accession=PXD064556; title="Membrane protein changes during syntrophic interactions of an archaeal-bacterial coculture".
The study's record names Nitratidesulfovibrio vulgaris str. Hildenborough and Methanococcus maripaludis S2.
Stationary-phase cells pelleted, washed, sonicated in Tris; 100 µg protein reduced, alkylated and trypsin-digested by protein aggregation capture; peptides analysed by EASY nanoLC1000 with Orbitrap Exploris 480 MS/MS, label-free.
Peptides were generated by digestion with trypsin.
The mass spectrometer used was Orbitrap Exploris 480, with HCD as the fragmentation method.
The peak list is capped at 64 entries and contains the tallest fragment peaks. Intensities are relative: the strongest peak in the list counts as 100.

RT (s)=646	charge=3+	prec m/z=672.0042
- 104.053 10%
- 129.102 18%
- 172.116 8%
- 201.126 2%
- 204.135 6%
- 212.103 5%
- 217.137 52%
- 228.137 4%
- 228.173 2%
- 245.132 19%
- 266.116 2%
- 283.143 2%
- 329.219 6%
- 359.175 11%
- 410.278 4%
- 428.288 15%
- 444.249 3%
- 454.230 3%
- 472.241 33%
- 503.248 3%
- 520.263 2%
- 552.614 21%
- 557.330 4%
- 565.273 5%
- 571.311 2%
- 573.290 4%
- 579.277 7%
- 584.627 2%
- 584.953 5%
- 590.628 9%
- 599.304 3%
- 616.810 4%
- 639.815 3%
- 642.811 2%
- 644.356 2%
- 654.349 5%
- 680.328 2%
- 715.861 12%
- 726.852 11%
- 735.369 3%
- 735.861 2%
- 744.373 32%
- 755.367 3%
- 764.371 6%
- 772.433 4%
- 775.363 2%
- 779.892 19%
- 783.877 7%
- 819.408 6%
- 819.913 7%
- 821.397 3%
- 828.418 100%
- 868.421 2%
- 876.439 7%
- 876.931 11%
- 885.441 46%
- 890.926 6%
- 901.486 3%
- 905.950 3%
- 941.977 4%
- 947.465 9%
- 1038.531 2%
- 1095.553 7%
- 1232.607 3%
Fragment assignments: {"y2": 204.14, "y5": 503.25, "y7": 772.43, "y9": 1038.53, "y10": 1095.55, "y11": 1232.61, "y11++": 616.81, "y13++": 715.86, "y14++": 744.37, "y15++": 779.89, "y16++": 828.42, "y16+++": 552.61, "y17++": 885.44, "y17+++": 590.63, "y18++": 941.98, "b2": 245.13, "b3": 359.18, "y1-H2O": 129.10, "y14-H2O++": 735.37, "y14-NH3++": 735.86, "y16-H2O++": 819.41, "y16-NH3++": 819.91, "y17-H2O++": 876.44, "y17-NH3++": 876.93, "b8-H2O": 764.37, "a2": 217.14, "NP internal": 212.10, "IN internal": 228.14, "NPA internal": 283.14, "imm M": 104.05}
Sequence: MINPAGPTHGHEIRPSDGK [99%]
Theoretical neutral mass: 2012.9850 Da; Matched intensity: 71%; Cleavages seen: 12 of 18; Protein match: H(2)/formate:CoB-CoM heterodisulfide,ferredoxin reductase subunit A (hdrA, Q6LWL2); Protein positions: 358-376; Taxon: Methanococcus maripaludis; Observed mass: 2012.991 Da; Residues whose order the peaks leave open: P7-T8, H11-E12, I13-R14, P15-D17, G18-K19